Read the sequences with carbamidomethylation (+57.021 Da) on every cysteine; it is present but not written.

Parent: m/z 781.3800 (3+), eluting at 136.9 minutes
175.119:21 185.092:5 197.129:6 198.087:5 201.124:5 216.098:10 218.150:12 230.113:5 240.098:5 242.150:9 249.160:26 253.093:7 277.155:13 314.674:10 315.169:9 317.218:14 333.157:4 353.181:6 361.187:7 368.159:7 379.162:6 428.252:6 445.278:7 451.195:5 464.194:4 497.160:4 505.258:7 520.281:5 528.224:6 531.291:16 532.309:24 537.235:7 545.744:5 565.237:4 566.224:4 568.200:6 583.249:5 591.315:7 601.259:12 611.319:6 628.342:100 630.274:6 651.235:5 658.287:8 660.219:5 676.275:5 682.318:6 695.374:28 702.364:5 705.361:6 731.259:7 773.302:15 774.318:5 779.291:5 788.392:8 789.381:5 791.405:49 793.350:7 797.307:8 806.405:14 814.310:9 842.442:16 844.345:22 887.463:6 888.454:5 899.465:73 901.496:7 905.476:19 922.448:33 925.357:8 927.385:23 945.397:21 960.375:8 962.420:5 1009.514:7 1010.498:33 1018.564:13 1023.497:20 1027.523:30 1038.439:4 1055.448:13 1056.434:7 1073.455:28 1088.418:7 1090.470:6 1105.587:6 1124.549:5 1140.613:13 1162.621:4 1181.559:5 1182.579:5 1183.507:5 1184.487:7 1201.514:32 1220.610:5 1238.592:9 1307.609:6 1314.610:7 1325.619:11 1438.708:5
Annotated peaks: {"y2 +AK": 218.150, "y3 +V": 317.218, "y4 +Q": 445.278, "y5 +S": 532.309, "y6 +Y": 695.374, "y7 +F": 842.442, "y8 +G": 899.465, "y9 +Q": 1027.523, "y10 +L": 1140.613, "b2 +IY": 277.155, "b5 +EDH": 658.287, "b7 +DA": 844.345, "b8 +T": 945.397, "b9 +Q": 1073.455, "b9++": 537.235, "b10 +Q": 1201.514, "b10++": 601.259, "b11 +L": 1314.610, "y2-NH3": 201.124, "y4-NH3": 428.252, "y9-H2O": 1009.514, "y9-NH3": 1010.498, "y9-H2O++": 505.258, "b8-H2O": 927.385, "b8-H2O++": 464.194, "b9-H2O": 1055.448, "b9-NH3": 1056.434, "b9-H2O++": 528.224, "b10-H2O": 1183.507, "b10-NH3": 1184.487, "a2": 249.160, "int SQ-H2O": 198.087, "int SQ": 216.098, "int TQ": 230.113, "int QL": 242.150, "int DH": 253.093, "int SQV": 315.169, "int QGF": 333.157, "int GFY": 368.159, "int YSQ": 379.162, "int EDHD": 497.160}
Peptide call: IYEDHDATQQLQGFYSQVAK picked at isotope +1 (probable)
Mods: none; Backbone bonds with an ion: 14 of 19; From protein: Inter-alpha-trypsin inhibitor heavy chain H1 (ITIH1, P19827); Location: 458-477

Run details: The sample originates from Homo sapiens. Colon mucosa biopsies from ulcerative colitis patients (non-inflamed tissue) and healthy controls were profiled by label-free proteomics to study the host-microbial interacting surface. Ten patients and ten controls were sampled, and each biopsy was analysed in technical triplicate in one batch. Sample conditions: material: colon mucosa biopsy (sigmoid); clinical group: healthy control; method: nanoLC C18, Q Exactive Plus, positive DDA, label-free. Digestion of the proteins employed trypsin. Precursors were fragmented using HCD.